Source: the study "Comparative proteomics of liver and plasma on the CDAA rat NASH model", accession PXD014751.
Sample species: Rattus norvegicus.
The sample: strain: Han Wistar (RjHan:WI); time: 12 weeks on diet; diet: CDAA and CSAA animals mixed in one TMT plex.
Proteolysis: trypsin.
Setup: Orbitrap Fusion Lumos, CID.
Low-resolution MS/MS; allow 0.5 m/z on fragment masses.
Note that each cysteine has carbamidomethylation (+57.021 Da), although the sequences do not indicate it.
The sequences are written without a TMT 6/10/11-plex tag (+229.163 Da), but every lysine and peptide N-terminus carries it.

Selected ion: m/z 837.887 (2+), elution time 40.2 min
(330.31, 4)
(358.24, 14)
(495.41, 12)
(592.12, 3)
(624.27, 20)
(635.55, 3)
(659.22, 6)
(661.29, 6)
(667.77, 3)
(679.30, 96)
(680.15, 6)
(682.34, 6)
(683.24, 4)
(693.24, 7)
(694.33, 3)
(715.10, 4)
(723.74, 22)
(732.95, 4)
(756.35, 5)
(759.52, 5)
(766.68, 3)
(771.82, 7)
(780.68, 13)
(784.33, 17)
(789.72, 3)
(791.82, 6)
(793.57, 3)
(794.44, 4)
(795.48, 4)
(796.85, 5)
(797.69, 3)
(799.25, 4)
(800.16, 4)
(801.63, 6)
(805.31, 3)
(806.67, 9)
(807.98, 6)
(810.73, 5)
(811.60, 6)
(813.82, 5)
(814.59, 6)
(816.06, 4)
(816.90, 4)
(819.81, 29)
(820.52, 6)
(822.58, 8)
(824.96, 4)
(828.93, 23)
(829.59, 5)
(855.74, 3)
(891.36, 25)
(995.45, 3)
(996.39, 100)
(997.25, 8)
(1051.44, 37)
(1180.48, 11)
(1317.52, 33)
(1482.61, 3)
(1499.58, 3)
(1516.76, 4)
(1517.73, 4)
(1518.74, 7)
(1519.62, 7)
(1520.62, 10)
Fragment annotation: a1 at 330.31 | b1 at 358.24 | b2 at 495.41 | b3 at 624.27 | y12²⁺ at 659.22 | y7-H2O at 661.29 | y7 at 679.30 | y7 M+1 at 680.15 | a4 at 756.35 | b4 at 784.33 | y8 at 794.44 | precursor-H2O²⁺ at 828.93 | y9 at 891.36 | b6 at 996.39 | b6 M+1 at 997.25 | y10 at 1051.44 | y11 at 1180.48 | y12 at 1317.52 | b12-H2O at 1482.61
Candidate: QHECPDSAGTSTR
Assignment confidence: 99%
Alternative assignments: nothing close
Chemical formula: C63[13C]4H108N21[15N]O26S; Calculated monoisotopic mass: 1673.7630 Da; Matched intensity: 61%; Bonds covered: 6 of 12; Protein match: Solute carrier family 23 member 1 (Slc23a1, Q9WTW7); Location: 12-24; Precursor neutral mass: 1673.759 Da